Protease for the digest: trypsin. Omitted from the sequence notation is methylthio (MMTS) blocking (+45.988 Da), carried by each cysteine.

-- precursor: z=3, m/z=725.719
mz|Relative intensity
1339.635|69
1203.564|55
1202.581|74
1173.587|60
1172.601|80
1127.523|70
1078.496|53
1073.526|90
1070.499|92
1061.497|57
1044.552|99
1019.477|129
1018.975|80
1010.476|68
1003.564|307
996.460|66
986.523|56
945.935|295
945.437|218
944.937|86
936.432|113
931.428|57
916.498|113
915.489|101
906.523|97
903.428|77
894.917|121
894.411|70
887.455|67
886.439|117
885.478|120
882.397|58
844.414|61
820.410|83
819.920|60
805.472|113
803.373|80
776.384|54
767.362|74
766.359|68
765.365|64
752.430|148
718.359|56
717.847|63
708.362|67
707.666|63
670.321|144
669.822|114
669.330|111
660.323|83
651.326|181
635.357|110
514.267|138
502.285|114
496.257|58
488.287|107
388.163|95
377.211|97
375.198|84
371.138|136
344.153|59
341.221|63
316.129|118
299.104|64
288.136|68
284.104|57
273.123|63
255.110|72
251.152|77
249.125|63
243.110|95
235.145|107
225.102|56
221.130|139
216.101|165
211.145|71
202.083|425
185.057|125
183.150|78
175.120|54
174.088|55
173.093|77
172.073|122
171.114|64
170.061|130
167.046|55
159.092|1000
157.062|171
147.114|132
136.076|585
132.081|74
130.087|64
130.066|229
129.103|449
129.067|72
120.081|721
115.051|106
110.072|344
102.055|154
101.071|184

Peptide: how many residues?
It contains 19 residues.

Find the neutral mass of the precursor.
2174.135 Da, from (m/z − 1.00728) × 3.

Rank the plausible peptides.
KLPNGLEYEQPTGLFINNK
Estimated confidence: 99%

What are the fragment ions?
120.08	F immonium
136.08	Y immonium
129.10	y1-H2O
1003.56	y9
101.07	Q immonium
102.06	E immonium
752.43	b7
514.27	b9-NH3^2
147.11	y1
502.29	y9^2
805.47	y7
916.50	b8 M+1
635.36	y5
488.29	y4
915.49	b8
1044.55	b9
906.52	y8
375.20	y3
1172.60	b10
130.09	y1-NH3
986.52	y9-NH3

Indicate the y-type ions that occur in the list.
y1, y3, y4, y5, y7, y8 and y9.

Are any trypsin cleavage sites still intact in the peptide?
Yes: after K1 (1 in all).

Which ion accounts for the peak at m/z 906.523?
That peak, m/z 906.523, is y8: the last 8 residues (TGLFINNK), charge 1+.